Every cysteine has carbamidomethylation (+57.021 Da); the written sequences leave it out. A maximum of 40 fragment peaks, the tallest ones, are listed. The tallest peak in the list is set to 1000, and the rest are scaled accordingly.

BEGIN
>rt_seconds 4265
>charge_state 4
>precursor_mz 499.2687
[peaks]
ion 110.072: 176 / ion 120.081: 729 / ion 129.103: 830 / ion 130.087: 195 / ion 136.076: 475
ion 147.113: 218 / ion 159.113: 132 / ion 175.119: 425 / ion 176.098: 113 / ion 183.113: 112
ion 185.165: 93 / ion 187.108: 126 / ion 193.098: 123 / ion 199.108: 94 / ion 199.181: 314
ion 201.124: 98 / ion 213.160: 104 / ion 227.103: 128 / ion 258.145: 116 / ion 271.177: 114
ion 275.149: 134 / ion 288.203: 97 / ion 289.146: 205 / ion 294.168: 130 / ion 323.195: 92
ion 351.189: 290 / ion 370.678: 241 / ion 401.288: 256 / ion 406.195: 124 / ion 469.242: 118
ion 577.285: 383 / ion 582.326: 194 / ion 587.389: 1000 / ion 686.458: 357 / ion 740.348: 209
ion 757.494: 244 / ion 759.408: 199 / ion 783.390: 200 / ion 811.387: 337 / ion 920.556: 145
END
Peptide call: KPDQIFQSYKPGEVMVK
Est. probability: 0.90
Chemical formula: C91H144N22O26S; Explained intensity: 32%; Backbone bonds with an ion: 4 of 16; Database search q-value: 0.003; Taxon: Mus musculus; Measured neutral mass: 1993.046 Da
Annotation:
- 129.103: y1-H2O
- 120.081: imm F
- 136.076: imm Y
- 147.113: y1
- 759.408: y7
- 130.087: y1-NH3
- 582.326: b5
- 294.168: y5-H2O++
- 469.242: b4

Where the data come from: The sample is from Mus musculus. AT2 cells isolated, proteins extracted by MPLEx, reduced, alkylated, trypsin digested, C18 desalted; nanoLC (70 cm C18) on Q Exactive HF-X, data-dependent HCD, label-free. Sample details: strain: C57BL/6J; material: isolated lung alveolar type 2 cells; genotype: Sftpc I73T knock-in with Emc3 deletion in AT2 cells (I73T/CreERT;Emc3 flox/flox). The peptides result from digestion with trypsin. The spectra were recorded with HCD fragmentation.